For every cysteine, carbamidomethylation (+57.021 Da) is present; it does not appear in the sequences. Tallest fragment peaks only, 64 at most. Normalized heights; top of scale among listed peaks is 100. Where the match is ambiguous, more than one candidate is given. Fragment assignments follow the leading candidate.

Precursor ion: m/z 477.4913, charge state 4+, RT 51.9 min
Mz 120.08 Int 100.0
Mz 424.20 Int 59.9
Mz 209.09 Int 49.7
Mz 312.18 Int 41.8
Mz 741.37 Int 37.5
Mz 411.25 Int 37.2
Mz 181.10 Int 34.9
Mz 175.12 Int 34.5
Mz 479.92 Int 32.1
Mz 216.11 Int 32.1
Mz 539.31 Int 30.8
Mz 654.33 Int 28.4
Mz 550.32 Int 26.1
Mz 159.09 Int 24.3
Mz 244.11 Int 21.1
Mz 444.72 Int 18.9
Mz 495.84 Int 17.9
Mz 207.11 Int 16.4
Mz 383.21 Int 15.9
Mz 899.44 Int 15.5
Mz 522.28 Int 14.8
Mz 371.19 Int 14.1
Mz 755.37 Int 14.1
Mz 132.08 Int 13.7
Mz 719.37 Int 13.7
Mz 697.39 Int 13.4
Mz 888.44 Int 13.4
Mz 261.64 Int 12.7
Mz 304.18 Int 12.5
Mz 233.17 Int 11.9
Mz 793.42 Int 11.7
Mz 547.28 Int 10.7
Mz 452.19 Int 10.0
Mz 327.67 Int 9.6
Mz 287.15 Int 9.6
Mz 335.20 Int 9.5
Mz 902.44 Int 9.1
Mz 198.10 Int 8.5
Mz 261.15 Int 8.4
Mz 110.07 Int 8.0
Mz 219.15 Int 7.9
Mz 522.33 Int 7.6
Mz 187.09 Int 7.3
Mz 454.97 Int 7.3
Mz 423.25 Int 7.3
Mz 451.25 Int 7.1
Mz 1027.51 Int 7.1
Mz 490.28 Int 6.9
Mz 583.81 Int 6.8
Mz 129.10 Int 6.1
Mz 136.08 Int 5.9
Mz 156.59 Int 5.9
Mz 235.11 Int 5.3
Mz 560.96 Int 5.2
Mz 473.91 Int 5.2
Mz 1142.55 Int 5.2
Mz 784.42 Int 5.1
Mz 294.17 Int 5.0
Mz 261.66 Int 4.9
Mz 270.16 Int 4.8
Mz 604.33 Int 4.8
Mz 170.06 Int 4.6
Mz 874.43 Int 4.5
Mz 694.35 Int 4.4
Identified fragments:
175.12  y1 +R
312.18  y2 +H
156.59  y2 2+
411.25  y3 +V
539.31  y4 +Q
270.16  y4 2+
654.33  y5 +D
327.67  y5 2+
741.37  y6 +S
371.19  y6 2+
888.44  y7 +F
444.72  y7 2+
719.37  y11 2+
479.92  y11 3+
560.96  y13 3+ +GW
294.17  y2-H2O
522.28  y4-NH3
261.64  y4-NH3 2+
209.09  b2-H2O
452.19  b4-H2O
755.37  b6-H2O
902.44  b7-H2O
207.11  internal FS-CO
216.11  internal GW-CO
235.11  internal FS
244.11  internal GW
304.18  internal FR
451.25  internal FRF
547.28  internal GWFR
550.32  internal FRFV
110.07  imm. H
120.08  imm. F
159.09  imm. W
Likeliest peptide: EPGWFRFVFSDQVHR (very high)
Modified residues: none
Molecular formula: C90H123N25O22
Monoisotopic mass: 1905.9275 Da
Error: +4.5 ppm
Matched intensity: 68%
Cleavages seen: 9 of 14
Protein match: 1-aminocyclopropane-1-carboxylate synthase-like protein 1 (ACCS, Q96QU6)
Residues: 452-466
Order taken from the database: E1-P2, G3-W4, F5-V8

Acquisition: The sample under study is from Homo sapiens. Proteins were cut into peptides with trypsin. The peptide ions were fragmented by HCD.